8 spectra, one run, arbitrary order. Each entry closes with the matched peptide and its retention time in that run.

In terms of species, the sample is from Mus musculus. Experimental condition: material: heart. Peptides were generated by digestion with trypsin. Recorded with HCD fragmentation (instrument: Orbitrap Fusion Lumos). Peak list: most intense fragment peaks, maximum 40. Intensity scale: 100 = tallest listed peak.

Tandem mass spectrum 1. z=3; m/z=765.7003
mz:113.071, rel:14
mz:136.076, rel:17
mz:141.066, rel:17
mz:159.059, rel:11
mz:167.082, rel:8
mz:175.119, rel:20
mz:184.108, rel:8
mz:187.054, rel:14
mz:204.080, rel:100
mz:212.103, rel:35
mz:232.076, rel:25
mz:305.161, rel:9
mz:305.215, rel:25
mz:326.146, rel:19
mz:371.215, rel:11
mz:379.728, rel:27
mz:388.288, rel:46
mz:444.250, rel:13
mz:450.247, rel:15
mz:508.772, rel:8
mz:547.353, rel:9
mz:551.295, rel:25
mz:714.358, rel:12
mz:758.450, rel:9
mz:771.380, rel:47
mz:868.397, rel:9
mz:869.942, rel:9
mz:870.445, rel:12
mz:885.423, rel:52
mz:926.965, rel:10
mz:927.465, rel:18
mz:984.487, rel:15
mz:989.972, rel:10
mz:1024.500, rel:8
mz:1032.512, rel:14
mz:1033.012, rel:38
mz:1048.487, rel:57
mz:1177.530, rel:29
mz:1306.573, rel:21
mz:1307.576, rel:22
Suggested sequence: C[Carbamidomethyl]APNNK[TMTpro]EEYNGYTGAFR
Estimated probability: 99%
Other candidates: none in contention
Annotated peaks: y1 +R at 175.119, y4 +GAF at 450.247, y5 +T at 551.295, y6 +Y at 714.358, y7 +G at 771.380, y8 +N at 885.423, y9 +Y at 1048.487, y10 +E at 1177.530, y11 +E at 1306.573, y12++ +K[TMTpro] at 869.942, y13++ +N at 926.965, y15++ +PN at 1032.512, b2 +C[Carbamidomethyl]A at 232.076, y2-NH3 at 305.161, y8-NH3 at 868.397, a2 at 204.080, int. PN-CO at 184.108, int. PN at 212.103, int. PNN at 326.146, int. NK[TMTpro] at 547.353, int. PNNK[TMTpro] at 758.450, Imm-Y at 136.076, whole tag at 305.215, y12++ iso1 at 870.445, y13++ iso1 at 927.465, y11 iso1 at 1307.576
Recorded at 34.2 min

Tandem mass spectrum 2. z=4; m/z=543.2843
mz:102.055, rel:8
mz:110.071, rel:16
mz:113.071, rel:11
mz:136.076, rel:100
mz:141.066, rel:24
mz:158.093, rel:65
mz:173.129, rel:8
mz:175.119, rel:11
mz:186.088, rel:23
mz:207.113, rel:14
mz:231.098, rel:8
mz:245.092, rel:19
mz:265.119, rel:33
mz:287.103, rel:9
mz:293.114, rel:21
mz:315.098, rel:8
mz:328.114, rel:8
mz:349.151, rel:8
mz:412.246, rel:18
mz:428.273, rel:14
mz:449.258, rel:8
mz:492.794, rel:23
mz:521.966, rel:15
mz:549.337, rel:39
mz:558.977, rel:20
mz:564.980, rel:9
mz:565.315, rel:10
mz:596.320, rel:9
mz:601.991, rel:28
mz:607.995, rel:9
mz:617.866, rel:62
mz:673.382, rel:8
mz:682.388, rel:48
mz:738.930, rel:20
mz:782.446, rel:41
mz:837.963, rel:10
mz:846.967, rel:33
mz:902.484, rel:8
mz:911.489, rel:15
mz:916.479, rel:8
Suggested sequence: NAYEESLEHLETFK[TMTpro]R
Estimated probability: 99%
Other candidates: none in contention
Annotated peaks: y1 +R at 175.119, y4++ +TFK[TMTpro] at 428.273, y5++ +E at 492.794, y6++ +L at 549.337, y7++ +H at 617.866, y7+++ at 412.246, y8++ +E at 682.388, y9++ +L at 738.930, y10++ +S at 782.446, y10+++ at 521.966, y11++ +E at 846.967, y11+++ at 564.980, y12++ +E at 911.489, y12+++ at 607.995, b2 +NA at 186.088, b3 +Y at 349.151, y8-H2O++ at 673.382, y11-H2O++ at 837.963, y12-H2O++ at 902.484, a2 at 158.093, int. ET at 231.098, int. YE-CO at 265.119, int. YE at 293.114, Imm-E at 102.055, Imm-H at 110.071, Imm-Y at 136.076, y11+++ iso1 at 565.315
Recorded at 58.5 min

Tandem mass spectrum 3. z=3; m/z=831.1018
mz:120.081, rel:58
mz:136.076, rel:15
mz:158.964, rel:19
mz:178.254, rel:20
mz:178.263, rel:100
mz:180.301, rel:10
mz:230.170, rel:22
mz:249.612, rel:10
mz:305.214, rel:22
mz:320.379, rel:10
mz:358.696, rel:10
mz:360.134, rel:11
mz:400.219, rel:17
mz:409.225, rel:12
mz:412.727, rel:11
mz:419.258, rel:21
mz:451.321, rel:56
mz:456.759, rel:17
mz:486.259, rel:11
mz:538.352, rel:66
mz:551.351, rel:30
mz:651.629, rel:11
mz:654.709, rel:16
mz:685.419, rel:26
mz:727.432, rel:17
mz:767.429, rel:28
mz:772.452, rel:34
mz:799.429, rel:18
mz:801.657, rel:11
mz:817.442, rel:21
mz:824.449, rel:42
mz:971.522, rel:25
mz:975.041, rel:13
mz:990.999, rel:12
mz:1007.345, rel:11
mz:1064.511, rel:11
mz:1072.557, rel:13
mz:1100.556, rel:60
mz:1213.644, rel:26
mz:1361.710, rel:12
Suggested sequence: [TMTpro]-FVSEGFELFC[Carbamidomethyl]AQSFSK[TMTpro]
Estimated probability: 99%
Other candidates: none in contention
Annotated peaks: y1 +K[TMTpro] at 451.321, y2 +S at 538.352, y3 +F at 685.419, y4 +S at 772.452, b2 +[TMTpro]-FV at 551.351, b4 +SE at 767.429, b5 +G at 824.449, b6 +F at 971.522, b7 +E at 1100.556, b8 +L at 1213.644, a7 at 1072.557, int. C[Carbamidomethyl]AQ at 360.134, Imm-F at 120.081, whole tag at 305.214
Recorded at 105.7 min

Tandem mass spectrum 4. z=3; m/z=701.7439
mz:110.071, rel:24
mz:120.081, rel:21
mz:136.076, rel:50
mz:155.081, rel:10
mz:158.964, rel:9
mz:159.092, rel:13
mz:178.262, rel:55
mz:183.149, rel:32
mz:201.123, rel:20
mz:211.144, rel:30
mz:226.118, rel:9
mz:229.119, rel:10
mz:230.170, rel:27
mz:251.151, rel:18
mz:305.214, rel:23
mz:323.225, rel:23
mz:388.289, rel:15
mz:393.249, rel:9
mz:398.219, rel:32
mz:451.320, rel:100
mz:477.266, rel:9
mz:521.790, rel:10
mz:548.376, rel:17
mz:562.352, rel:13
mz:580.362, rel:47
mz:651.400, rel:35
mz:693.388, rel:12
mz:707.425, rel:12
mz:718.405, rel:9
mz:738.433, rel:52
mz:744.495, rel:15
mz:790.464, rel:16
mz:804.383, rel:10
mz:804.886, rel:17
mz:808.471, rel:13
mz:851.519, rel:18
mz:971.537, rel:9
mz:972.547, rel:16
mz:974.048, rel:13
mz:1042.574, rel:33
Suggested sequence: IHFPLVTYAPIISAEK[TMTpro]
Estimated probability: 99%
Other candidates: none in contention
Annotated peaks: y1 +K[TMTpro] at 451.320, y2 +E at 580.362, y3 +A at 651.400, y4 +S at 738.433, y5 +I at 851.519, b2 +IH at 251.151, b3 +F at 398.219, b6 +PLV at 707.425, b7 +T at 808.471, b8 +Y at 971.537, b9 +A at 1042.574, b9++ at 521.790, y2-H2O at 562.352, b4-H2O at 477.266, b7-H2O at 790.464, int. PL-CO at 183.149, int. VT at 201.123, int. PL at 211.144, Imm-H at 110.071, Imm-F at 120.081, Imm-Y at 136.076, whole tag at 305.214
Recorded at 85.7 min

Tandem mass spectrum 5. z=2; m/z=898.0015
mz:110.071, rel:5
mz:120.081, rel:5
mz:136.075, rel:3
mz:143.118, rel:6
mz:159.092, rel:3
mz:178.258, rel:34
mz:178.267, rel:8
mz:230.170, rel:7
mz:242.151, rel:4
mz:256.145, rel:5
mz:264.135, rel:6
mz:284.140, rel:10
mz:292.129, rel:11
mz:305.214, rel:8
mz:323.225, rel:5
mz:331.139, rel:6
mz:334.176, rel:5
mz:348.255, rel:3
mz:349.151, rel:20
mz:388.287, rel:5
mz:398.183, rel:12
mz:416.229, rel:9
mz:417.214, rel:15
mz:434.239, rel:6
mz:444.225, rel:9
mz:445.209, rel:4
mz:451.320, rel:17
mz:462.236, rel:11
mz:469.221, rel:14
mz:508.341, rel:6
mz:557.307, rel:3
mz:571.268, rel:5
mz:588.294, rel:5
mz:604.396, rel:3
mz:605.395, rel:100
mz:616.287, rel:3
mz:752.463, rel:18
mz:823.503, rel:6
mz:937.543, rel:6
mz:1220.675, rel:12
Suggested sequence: QYGIIPWNAFPGK[TMTpro]
Estimated probability: 99%
Other candidates: none in contention
Annotated peaks: y1 +K[TMTpro] at 451.320, y2 +G at 508.341, y3 +P at 605.395, y4 +F at 752.463, y5 +A at 823.503, y6 +N at 937.543, y8 +PW at 1220.675, b2 +QY at 292.129, b3 +G at 349.151, b4 +I at 462.236, b3-H2O at 331.139, b4-H2O at 444.225, b4-NH3 at 445.209, b5-H2O at 557.307, a2 at 264.135, a4 at 434.239, int. PW-CO at 256.145, int. PW at 284.140, int. YGI at 334.176, int. PWN at 398.183, int. PWNA at 469.221, int. PWNAF at 616.287, Imm-F at 120.081, Imm-Y at 136.075, Imm-W at 159.092, whole tag at 305.214
Recorded at 88.3 min

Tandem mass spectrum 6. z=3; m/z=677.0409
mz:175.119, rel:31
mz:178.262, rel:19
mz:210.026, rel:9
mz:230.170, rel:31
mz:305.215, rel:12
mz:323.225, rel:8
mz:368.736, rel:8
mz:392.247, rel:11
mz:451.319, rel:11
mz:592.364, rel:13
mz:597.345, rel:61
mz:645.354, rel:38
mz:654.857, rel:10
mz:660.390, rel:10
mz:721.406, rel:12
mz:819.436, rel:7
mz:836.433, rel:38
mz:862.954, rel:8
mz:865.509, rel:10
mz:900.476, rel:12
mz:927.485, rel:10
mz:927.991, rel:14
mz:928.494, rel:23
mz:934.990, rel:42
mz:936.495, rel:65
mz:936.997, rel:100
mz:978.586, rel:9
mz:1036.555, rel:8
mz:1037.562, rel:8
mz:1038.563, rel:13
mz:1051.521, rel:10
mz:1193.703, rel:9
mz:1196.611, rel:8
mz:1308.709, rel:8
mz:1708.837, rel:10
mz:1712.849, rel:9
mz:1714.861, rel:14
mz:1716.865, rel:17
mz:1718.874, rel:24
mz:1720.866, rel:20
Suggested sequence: [TMTpro]-SSLEDSQIEK[TMTpro]ER
Estimated probability: 99%
Other candidates: none in contention
Annotated peaks: y1 +R at 175.119, y3++ +K[TMTpro]E at 368.736, y4 +E at 865.509, y5 +I at 978.586, y7++ +SQ at 597.345, y8 +D at 1308.709, y8++ at 654.857, y11++ +SLE at 819.436, b1 +[TMTpro]-S at 392.247, b3 +SL at 592.364, b4 +E at 721.406, b5 +D at 836.433, b7 +SQ at 1051.521, whole tag at 305.215
Recorded at 30.1 min

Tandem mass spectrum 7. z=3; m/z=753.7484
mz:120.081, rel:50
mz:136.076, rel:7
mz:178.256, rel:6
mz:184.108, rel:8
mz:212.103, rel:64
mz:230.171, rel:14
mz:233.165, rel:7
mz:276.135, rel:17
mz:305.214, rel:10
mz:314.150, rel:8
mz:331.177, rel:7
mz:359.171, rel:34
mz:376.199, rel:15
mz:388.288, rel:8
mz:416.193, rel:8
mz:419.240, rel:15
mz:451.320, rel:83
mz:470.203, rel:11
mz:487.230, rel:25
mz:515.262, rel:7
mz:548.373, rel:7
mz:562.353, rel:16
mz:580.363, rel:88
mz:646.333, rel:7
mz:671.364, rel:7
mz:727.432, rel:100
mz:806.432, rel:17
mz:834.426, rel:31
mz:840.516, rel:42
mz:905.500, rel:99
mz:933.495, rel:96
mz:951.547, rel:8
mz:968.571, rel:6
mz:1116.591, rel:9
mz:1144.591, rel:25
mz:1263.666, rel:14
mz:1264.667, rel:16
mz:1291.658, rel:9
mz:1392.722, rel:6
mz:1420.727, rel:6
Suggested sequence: YVRPGGGFVPNFQLFEK[TMTpro]
Estimated probability: 99%
Other candidates: none in contention
Annotated peaks: y1 +K[TMTpro] at 451.320, y2 +E at 580.363, y3 +F at 727.432, y4 +L at 840.516, y5 +Q at 968.571, b3 +YVR at 419.240, b8 at 834.426, b9 +V at 933.495, b11 +PN at 1144.591, b12 +F at 1291.658, b12++ at 646.333, y2-H2O at 562.353, y5-NH3 at 951.547, a8 at 806.432, a9 at 905.500, a11 at 1116.591, a12 at 1263.666, int. PN-CO at 184.108, int. PN at 212.103, int. FQ at 276.135, int. PNF at 359.171, int. PGGGF at 416.193, int. PNFQ at 487.230, int. PGGGFV at 515.262, Imm-F at 120.081, Imm-Y at 136.076, whole tag at 305.214, a12 iso1 at 1264.667
Recorded at 83.1 min

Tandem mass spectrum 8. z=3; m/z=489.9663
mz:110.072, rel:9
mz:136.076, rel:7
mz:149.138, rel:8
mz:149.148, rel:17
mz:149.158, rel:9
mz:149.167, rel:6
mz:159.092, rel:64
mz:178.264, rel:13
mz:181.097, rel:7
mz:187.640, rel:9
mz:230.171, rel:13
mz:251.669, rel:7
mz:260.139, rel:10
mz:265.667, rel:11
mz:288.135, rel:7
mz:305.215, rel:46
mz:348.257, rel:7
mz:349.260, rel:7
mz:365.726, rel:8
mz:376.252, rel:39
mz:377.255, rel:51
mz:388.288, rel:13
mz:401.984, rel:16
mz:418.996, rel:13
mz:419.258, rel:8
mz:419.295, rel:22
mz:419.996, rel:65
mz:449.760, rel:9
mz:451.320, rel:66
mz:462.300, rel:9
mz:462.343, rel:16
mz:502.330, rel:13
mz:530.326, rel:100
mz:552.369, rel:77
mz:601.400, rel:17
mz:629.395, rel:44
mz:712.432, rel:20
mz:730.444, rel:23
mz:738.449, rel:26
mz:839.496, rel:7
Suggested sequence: [TMTpro]-PQVTWTK[TMTpro]
Estimated probability: 99%
Other candidates: none in contention
Annotated peaks: y1 +K[TMTpro] at 451.320, y2 +T at 552.369, y3 +W at 738.449, y4 +T at 839.496, b2 +[TMTpro]-PQ at 530.326, b3 +V at 629.395, b4 +T at 730.444, b4-H2O at 712.432, a2 at 502.330, a3 at 601.400, int. TW-CO at 260.139, int. TW at 288.135, Imm-W at 159.092, whole tag at 305.215
Recorded at 51.3 min